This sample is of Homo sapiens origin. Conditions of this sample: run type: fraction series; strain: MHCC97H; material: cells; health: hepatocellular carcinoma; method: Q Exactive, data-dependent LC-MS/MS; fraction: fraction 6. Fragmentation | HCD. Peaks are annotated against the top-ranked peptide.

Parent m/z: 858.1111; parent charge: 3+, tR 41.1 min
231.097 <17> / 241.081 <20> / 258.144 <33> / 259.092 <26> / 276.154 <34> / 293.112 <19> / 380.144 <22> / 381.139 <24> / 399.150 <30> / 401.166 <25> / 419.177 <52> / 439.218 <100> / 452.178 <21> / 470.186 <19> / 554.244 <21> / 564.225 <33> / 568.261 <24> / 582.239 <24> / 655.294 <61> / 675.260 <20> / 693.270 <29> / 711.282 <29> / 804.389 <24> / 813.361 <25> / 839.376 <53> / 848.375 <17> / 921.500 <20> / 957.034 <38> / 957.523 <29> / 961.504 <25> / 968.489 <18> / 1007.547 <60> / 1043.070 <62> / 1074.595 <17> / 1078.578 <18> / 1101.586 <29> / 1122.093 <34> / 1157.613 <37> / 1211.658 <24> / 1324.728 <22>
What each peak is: 961.504 y8, 1074.595 y9, 1211.658 y10, 1324.728 y11, 921.500 y15²⁺, 957.034 y16²⁺, 1007.547 y17²⁺, 1043.070 y18²⁺, 1078.578 y19²⁺, 1122.093 y20²⁺, 1157.613 y21²⁺, 259.092 b2, 241.081 b2-H2O, 399.150 b4-H2O, 470.186 b5-H2O, 231.097 a2
Putative IDs:
  EEASAATAEFLQLHLESVEELKK: very high
Formula: C113H182N28O40 | Mass error: +1.8 ppm | Intensity explained: 38% | Bond coverage: 11 of 22 | Source protein: Syntaxin-17 (STX17, P56962) | Residues: 96-118 | Species: Homo sapiens | Order taken from the database: E9-Q12, E16-K23